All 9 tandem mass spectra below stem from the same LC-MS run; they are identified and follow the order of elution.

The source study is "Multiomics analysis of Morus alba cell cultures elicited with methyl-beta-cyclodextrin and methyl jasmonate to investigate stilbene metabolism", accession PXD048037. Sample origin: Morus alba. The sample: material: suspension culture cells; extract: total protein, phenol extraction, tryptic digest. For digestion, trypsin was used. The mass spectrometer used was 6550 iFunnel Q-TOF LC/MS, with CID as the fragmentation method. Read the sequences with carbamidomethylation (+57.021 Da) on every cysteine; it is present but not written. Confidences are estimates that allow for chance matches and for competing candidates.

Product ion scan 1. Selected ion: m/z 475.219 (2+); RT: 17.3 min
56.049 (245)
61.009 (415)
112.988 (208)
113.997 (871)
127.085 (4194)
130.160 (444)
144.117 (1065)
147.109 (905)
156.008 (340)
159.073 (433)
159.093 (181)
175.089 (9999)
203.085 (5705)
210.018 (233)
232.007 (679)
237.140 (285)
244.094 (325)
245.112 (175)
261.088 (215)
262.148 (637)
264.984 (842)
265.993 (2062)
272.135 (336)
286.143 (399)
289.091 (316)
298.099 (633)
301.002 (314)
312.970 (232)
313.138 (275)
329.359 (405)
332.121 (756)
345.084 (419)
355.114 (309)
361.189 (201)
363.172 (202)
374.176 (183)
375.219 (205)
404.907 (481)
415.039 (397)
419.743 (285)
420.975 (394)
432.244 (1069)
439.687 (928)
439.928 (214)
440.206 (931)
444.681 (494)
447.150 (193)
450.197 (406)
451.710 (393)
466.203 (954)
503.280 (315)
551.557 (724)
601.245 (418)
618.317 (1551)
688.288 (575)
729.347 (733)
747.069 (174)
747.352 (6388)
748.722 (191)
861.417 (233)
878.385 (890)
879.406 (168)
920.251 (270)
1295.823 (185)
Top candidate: AMEDAGLDK
Assignment confidence: near certain
Annotation: a2 (175.089) | y7 (747.352) | b2 (203.085) | y6 (618.317) | y4 (432.244) | precursor-H2O++ (466.203) | y8++ (439.687) | y1 (147.109) | y8 (878.385) | b3 (332.121) | y7-H2O (729.347) | b7 (688.288) | y5 (503.280) | int(ME) (261.088) | y3 (375.219) | b4 (447.150) | y7++ (374.176) | y2-NH3 (245.112)

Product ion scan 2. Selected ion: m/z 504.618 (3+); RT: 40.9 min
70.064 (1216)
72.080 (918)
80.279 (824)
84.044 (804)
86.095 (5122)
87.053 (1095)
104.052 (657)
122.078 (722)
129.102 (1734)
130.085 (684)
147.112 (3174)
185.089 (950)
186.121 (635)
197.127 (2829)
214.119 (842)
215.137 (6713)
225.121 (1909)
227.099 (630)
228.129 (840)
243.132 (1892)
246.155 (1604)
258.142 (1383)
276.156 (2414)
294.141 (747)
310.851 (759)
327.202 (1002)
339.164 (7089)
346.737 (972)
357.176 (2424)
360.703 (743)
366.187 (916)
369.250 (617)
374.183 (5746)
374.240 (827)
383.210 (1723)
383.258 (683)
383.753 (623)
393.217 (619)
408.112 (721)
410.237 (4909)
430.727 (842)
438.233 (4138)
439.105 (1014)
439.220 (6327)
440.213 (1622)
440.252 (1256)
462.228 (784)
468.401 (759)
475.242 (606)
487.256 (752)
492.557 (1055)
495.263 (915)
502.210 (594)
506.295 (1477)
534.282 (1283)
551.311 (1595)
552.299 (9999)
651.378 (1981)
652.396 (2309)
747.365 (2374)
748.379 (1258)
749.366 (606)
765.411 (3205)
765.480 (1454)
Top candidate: LAKPEILPSTTDAR
Assignment confidence: very likely
Annotation: y7++ (374.183) | Imm-L/I (86.095) | b4-NH3++ (197.127) | y7 (747.365) | b6 (652.396) | y2 (246.155) | b7 (765.480) | Imm-P (70.064) | y8++ (430.727) | b7-H2O++ (374.240) | Imm-E-H2O (84.044) | y4 (462.228) | int(PSTTD) (502.210)

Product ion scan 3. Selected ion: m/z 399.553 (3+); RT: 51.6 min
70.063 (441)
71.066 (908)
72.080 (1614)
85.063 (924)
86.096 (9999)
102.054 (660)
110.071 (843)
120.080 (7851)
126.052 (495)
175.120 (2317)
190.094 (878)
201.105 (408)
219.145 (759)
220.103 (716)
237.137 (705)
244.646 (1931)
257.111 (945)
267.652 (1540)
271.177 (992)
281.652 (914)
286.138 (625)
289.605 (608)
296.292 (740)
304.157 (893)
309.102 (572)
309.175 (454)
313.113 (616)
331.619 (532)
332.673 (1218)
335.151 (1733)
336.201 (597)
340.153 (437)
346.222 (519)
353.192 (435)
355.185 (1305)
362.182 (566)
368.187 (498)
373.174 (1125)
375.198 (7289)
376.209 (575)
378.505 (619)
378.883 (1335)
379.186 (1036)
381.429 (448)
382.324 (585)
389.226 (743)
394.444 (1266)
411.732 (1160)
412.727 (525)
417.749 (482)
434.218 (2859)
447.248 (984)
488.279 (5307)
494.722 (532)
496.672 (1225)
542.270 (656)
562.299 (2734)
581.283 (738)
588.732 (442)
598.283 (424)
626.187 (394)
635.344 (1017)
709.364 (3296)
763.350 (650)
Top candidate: VHVPEFLAER
Assignment confidence: near certain
Annotation: Imm-L/I (86.096) | Imm-F (120.080) | y3 (375.198) | y4 (488.279) | b6 (709.364) | b5 (562.299) | y1 (175.120) | y4++ (244.646) | Imm-V (72.080) | b6++ (355.185) | b7++ (411.732) | y5 (635.344) | b8++ (447.248) | b5++ (281.652) | y2 (304.157) | Imm-H (110.071) | b2 (237.137) | Imm-E (102.054) | b3 (336.201) | y5-H2O++ (309.175) | Imm-P (70.063)

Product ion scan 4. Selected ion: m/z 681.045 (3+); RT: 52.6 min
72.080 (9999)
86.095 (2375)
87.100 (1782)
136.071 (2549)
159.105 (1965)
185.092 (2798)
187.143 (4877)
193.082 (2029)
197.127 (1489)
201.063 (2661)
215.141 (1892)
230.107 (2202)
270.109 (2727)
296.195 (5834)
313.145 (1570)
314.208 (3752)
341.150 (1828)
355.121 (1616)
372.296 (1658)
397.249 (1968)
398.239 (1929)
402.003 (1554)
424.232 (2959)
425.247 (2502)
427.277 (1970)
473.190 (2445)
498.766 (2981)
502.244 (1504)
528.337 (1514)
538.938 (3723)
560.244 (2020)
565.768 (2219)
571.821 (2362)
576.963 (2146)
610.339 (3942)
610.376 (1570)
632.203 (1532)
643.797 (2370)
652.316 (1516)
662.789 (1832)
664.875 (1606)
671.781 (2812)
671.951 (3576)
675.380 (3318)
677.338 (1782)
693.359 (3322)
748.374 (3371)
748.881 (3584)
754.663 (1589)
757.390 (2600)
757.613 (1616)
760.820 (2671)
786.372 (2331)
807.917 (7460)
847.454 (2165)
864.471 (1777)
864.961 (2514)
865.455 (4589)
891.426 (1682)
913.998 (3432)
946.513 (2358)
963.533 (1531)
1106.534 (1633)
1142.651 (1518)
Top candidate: ITVITQGADPVVVAEDGKTK
Assignment confidence: near certain
Annotation: Imm-V (72.080) | y16++ (807.917) | b3-H2O (296.195) | a2 (187.143) | b3 (314.208) | y15-NH3++ (748.881) | y18++ (913.998) | y7 (748.374) | y14++ (693.359) | precursor-NH3+++ (675.380) | y8++ (424.232) | y15++ (757.390) | Imm-L/I (86.095) | y11++ (571.821) | y9 (946.513) | y8 (847.454) | b2 (215.141) | y6 (677.338) | y17++ (864.471) | y11 (1142.651) | b5 (528.337) | b2-H2O (197.127)

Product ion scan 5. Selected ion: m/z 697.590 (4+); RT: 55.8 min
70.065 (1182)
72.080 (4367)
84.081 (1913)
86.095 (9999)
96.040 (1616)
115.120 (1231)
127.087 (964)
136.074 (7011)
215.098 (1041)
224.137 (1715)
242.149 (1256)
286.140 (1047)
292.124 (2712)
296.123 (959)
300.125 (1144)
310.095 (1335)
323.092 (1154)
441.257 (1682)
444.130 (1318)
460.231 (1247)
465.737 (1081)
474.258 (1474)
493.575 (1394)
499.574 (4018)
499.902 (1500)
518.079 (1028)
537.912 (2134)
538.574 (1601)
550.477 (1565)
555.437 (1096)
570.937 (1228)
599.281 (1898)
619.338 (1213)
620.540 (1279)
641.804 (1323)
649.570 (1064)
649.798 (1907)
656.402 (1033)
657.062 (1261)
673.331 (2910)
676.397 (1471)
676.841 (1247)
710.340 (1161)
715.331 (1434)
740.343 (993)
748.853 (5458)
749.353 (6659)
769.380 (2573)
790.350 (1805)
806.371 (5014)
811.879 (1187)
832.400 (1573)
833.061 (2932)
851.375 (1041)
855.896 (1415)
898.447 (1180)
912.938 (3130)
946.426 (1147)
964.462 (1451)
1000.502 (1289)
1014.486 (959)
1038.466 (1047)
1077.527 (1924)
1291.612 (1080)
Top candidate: GAYPGYAGNLLVDPTTGASYNAHGAHGR
Assignment confidence: very likely
Annotation: Imm-L/I (86.095) | Imm-Y (136.074) | y15++ isotope (749.353) | y15++ (748.853) | y16++ (806.371) | Imm-V (72.080) | y15+++ (499.574) | b3 (292.124) | y16+++ (537.912) | b11 (1077.527) | y13++ (649.798) | y12++ (599.281) | b10 (964.462) | y17++ (855.896) | y17+++ (570.937) | Imm-P (70.065) | b10-H2O (946.426) | b13 (1291.612) | b9 (851.375) | y15-NH3++ (740.343)

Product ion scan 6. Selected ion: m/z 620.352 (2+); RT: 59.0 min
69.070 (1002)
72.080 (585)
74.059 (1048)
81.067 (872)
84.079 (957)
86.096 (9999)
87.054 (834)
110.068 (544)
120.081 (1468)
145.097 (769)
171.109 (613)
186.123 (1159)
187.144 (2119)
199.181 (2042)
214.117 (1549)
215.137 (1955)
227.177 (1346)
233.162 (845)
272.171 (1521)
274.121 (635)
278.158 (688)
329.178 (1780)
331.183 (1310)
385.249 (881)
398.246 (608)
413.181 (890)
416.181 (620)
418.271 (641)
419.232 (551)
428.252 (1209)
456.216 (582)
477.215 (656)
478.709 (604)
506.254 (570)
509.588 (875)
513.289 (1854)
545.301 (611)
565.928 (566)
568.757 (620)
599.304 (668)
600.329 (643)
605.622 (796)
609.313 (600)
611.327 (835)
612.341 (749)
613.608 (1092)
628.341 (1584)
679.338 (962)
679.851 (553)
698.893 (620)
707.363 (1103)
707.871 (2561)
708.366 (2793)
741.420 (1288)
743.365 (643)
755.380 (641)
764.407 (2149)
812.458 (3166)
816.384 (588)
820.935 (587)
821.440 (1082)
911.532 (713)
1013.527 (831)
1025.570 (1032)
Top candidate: TLNVALENLPR
Assignment confidence: very likely
Annotation: Imm-L/I (86.096) | y7 (812.458) | a2 (187.144) | b2 (215.137) | y9++ (513.289) | b3 (329.178) | y5 (628.341) | int(NV) (214.117) | y2 (272.171) | b7 (741.420) | b4 (428.252) | int(NV-CO) (186.123) | a1 (74.059) | y9 (1025.570) | y3 (385.249) | Imm-N (87.054) | y8 (911.532) | Imm-V (72.080)

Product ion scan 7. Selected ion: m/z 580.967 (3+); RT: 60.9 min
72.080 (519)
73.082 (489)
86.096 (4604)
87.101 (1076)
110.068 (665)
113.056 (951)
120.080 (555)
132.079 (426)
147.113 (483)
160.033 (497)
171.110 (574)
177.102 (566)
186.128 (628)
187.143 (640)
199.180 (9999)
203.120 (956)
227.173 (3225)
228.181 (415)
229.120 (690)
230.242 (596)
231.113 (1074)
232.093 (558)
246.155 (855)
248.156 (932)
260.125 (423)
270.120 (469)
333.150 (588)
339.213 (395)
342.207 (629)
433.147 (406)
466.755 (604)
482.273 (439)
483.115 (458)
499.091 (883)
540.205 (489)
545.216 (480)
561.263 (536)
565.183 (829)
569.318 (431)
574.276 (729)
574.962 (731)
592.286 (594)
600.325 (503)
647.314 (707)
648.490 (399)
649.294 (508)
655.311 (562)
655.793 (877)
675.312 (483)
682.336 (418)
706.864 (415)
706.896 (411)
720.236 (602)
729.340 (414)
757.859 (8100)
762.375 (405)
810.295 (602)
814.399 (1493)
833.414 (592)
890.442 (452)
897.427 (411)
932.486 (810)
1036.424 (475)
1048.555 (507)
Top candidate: LIGFQDLGGKDDFSTK
Assignment confidence: very likely
Annotation: a2 (199.180) | y14++ (757.859) | Imm-L/I (86.096) | b2 (227.173) | y15++ (814.399) | Imm-L/I isotope (87.101) | y2 (248.156) | precursor-H2O+++ (574.962) | y12-NH3++ (647.314) | int(IG) (171.110) | Imm-F (120.080) | y1 (147.113) | y13++ (729.340) | y8 (897.427)

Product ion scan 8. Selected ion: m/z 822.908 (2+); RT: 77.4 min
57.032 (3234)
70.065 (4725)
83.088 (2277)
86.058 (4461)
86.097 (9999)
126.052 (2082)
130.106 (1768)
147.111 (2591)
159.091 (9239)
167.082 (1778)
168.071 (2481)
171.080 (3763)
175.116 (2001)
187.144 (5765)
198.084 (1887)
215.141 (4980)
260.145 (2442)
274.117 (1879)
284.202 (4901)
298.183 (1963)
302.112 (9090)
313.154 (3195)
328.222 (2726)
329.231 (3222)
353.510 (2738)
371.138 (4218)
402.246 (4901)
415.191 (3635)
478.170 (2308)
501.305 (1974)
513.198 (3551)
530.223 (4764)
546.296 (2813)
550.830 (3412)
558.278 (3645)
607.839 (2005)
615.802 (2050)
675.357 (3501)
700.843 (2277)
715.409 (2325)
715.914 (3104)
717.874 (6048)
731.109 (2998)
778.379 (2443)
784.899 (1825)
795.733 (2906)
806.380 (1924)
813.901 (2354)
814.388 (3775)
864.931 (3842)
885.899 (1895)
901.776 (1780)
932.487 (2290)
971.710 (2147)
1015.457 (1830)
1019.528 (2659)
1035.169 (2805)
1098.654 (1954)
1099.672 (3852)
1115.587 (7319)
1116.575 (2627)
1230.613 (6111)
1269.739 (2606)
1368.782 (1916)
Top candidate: WDIDPSGEIMVLNR
Assignment confidence: very likely
Annotation: Imm-L/I (86.097) | Imm-W (159.091) | b2 (302.112) | y10 (1115.587) | y11 (1230.613) | y3 (402.246) | b4 (530.223) | Imm-P (70.065) | precursor-NH3++ (814.388) | b3 (415.191) | precursor-H2O++ (813.901) | y11++ (615.802) | y1 (175.116) | y4 (501.305) | a2 (274.117)

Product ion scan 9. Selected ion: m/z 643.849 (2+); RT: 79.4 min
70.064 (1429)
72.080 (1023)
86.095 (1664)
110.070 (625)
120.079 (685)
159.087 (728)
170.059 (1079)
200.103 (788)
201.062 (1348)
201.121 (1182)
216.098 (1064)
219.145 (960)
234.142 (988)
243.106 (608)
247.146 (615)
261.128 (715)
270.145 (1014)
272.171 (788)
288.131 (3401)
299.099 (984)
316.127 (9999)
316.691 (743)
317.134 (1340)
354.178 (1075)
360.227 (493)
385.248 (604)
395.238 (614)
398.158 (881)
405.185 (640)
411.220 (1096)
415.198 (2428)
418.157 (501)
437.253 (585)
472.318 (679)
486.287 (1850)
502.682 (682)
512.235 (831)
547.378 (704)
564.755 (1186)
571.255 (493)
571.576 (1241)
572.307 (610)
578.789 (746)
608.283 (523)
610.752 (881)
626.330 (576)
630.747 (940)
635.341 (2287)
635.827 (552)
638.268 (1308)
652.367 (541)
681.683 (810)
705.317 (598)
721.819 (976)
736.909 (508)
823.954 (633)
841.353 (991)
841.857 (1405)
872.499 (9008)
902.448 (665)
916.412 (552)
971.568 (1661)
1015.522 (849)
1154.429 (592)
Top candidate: WEVPYNLLPR
Assignment confidence: very likely
Annotation: b2 (316.127) | y7 (872.499) | a2 (288.131) | b3 (415.198) | precursor-NH3++ (635.341) | y8++ (486.287) | Imm-L/I (86.095) | y8 (971.568) | Imm-P (70.064) | Imm-V (72.080) | b8 (1015.522) | y2 (272.171) | b7 (902.448)